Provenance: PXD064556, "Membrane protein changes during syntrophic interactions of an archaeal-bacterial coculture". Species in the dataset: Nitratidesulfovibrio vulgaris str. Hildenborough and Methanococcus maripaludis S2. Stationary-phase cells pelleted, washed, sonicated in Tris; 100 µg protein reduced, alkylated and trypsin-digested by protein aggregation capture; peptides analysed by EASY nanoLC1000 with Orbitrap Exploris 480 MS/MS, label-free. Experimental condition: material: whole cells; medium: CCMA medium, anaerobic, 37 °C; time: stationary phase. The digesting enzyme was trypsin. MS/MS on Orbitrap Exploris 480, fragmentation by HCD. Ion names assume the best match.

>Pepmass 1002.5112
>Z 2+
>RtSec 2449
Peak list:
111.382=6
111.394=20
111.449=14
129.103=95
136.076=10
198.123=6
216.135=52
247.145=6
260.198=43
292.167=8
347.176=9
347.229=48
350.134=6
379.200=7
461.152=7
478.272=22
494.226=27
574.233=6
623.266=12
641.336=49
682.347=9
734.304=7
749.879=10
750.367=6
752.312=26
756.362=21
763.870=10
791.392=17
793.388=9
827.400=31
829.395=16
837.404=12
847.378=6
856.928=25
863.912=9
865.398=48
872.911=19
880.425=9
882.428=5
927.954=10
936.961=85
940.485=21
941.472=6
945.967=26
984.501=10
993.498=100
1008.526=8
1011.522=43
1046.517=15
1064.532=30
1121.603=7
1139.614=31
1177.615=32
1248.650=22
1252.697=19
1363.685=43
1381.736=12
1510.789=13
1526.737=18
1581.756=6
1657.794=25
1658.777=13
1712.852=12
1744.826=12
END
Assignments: 260.198: y2 +KL, 347.229: y3 +S, 478.272: y4 +M, 641.336: y5 +Y, 756.362: y6 +D, 827.400: y7 +A, 940.485: y8 +L, 1011.522: y9 +A, 1139.614: y10 +K, 1252.697: y11 +L, 1381.736: y12 +E, 1510.789: y13 +E, 1712.852: y15 +SD, 856.928: y15++, 292.167: b2 +KY, 379.200: b3 +S, 494.226: b4 +D, 623.266: b5 +E, 752.312: b6 +E, 865.398: b7 +L, 993.498: b8 +K, 1064.532: b9 +A, 1177.615: b10 +L, 1248.650: b11 +A, 1363.685: b12 +D, 682.347: b12++, 1526.737: b13 +Y, 763.870: b13++, 1657.794: b14 +M, 829.395: b14++, 1744.826: b15 +S, 872.911: b15++, 936.961: b16++ +K, 1121.603: y10-H2O, 734.304: b6-H2O, 847.378: b7-H2O, 1046.517: b9-H2O, 863.912: b15-H2O++, 927.954: b16-H2O++, 837.404: a7, 198.123: int(SK-H2O), 216.135: int(SK), 347.176: int(MSK), 350.134: int(ADY), 461.152: int(SDEE), 136.076: imm. Y
Ranking:
1. KYSDEELKALADYMSKL (confidence 99%)
Formula: C89H142N20O30S; Theoretical neutral mass: 2002.9921 Da; Precursor mass error: +7.8 ppm; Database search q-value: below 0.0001; Organism: Nitratidesulfovibrio vulgaris; Neutral mass: 2003.008 Da